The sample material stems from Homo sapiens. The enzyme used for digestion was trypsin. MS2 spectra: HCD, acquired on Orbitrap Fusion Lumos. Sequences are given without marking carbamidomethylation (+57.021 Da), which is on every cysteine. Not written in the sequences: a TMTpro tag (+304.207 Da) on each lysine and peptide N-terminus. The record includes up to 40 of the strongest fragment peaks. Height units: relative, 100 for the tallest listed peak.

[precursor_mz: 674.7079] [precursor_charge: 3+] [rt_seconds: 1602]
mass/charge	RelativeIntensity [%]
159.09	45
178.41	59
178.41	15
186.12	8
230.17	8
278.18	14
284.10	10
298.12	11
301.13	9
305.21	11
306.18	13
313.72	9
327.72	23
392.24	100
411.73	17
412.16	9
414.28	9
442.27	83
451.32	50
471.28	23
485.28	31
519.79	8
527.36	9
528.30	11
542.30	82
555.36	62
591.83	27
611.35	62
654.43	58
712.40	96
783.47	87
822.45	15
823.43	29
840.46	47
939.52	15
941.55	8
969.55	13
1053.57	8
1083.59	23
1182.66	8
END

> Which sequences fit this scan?
1. HIVEWNVQTCK (confidence 99%)

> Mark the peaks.
- y1, 451.32
- y2, 611.35
- y2^2, 306.18
- y3, 712.40
- y4, 840.46
- y5, 939.52
- y6, 1053.57
- b1, 442.27
- b2, 555.36
- b2^2, 278.18
- b3, 654.43
- b3^2, 327.72
- b4, 783.47
- b4^2, 392.24
- b5, 969.55
- b5^2, 485.28
- b6, 1083.59
- b6^2, 542.30
- b7, 1182.66
- b7^2, 591.83
- y4-18, 822.45
- y4-17, 823.43
- y4-18^2, 411.73
- a1, 414.28
- a2, 527.36
- a5, 941.55
- int. WN, 301.13
- W immonium, 159.09
- cleaved tag, 305.21

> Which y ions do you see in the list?
y1, y2, y3, y4, y5 and y6.

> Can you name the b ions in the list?
b1, b2, b3, b4, b5, b6 and b7.